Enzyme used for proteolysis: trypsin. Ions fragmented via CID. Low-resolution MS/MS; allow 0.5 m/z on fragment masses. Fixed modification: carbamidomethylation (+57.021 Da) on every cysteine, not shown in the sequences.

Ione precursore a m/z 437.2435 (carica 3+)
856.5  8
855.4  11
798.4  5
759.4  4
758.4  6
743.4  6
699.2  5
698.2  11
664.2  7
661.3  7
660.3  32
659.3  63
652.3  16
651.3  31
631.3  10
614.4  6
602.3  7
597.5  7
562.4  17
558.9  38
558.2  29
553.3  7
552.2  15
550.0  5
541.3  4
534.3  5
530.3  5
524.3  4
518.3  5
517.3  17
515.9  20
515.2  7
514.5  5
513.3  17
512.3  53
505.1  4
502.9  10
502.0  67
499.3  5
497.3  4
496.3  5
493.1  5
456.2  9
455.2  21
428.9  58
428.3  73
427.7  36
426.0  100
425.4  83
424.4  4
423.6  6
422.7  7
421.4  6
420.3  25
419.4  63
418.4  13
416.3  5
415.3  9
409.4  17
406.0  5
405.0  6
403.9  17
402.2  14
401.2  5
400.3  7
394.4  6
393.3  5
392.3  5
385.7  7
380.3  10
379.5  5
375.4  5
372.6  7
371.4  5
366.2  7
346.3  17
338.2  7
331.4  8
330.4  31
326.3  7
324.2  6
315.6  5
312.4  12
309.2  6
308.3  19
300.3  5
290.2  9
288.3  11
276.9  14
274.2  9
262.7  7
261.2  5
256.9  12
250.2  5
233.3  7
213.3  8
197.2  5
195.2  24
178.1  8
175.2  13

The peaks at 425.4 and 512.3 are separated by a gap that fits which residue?
The interval measures 86.9 and matches serine (S), residue mass 87.0.

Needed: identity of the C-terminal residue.
Arginine [R].

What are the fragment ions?
m/z 175.2: y1
m/z 288.3: y2
m/z 425.4: y3
m/z 512.3: y4
m/z 256.9: y4++
m/z 659.3: y5
m/z 330.4: y5++
m/z 758.4: y6
m/z 855.4: y7
m/z 428.3: y7++
m/z 502.0: y8++
m/z 558.2: y9++
m/z 418.4: y10+++
m/z 195.2: b2
m/z 308.3: b3
m/z 455.2: b4
m/z 552.2: b5
m/z 276.9: b5++
m/z 651.3: b6
m/z 798.4: b7
m/z 290.2: b3-H2O
m/z 456.2: b4 13C
m/z 513.3: y4 13C
m/z 652.3: b6 13C
m/z 660.3: y5 13C

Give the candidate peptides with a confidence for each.
GHLFPVFSHIR (0.99)

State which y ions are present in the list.
y1, y2, y3, y4, y5, y6, y7, y8, y9 and y10.

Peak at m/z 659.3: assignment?
What appears at m/z 659.3 is y5, namely the last 5 residues (FSHIR), charge 1+.